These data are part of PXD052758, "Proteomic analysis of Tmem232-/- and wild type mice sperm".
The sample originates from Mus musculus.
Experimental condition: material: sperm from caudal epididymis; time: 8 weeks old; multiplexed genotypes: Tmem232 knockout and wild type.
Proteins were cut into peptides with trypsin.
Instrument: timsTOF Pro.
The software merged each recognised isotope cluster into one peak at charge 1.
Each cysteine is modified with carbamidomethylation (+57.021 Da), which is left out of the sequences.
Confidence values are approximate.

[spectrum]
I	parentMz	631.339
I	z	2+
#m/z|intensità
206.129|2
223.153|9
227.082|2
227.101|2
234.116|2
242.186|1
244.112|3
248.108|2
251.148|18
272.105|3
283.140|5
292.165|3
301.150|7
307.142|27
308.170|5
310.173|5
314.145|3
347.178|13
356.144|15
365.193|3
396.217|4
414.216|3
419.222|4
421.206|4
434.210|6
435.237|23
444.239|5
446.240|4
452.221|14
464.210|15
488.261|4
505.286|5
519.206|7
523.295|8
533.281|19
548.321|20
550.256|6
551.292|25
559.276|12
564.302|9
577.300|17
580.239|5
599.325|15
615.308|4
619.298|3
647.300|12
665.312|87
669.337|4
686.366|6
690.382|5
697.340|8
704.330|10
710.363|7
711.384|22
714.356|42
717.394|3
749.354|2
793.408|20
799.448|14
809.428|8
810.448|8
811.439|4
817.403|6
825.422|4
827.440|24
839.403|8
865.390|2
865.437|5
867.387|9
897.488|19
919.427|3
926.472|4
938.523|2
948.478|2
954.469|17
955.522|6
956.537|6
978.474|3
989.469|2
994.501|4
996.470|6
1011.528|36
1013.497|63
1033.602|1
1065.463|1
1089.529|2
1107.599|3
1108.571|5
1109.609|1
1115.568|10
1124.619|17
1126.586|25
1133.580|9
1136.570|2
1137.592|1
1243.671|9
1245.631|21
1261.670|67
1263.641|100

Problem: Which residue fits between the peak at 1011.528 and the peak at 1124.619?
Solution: A gap of 113.091 fits leucine or isoleucine (L/I), residue mass 113.084.

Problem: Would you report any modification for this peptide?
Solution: No, none.

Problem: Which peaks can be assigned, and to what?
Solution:
m/z 307.142: y2
m/z 435.237: y3
m/z 548.321: y4
m/z 711.384: y5
m/z 810.448: y6
m/z 897.488: y7
m/z 1011.528: y8
m/z 1124.619: y9
m/z 251.148: b2
m/z 365.193: b3
m/z 452.221: b4
m/z 551.292: b5
m/z 714.356: b6
m/z 827.440: b7
m/z 955.522: b8
m/z 1115.568: b9
m/z 994.501: y8-NH3
m/z 347.178: b3-H2O
m/z 434.210: b4-H2O
m/z 533.281: b5-H2O
m/z 809.428: b7-H2O
m/z 223.153: a2
m/z 523.295: a5
m/z 799.448: a7
m/z 1261.670: precursor
m/z 283.140: internal NSV-H2O
m/z 301.150: internal NSV
m/z 464.210: internal NSVY

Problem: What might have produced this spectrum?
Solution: HLNSVYLKCK
Reliability: 0.99

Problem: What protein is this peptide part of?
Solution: CUB and zona pellucida-like domain-containing protein 1 (Cuzd1, P70412), residues 490 to 499.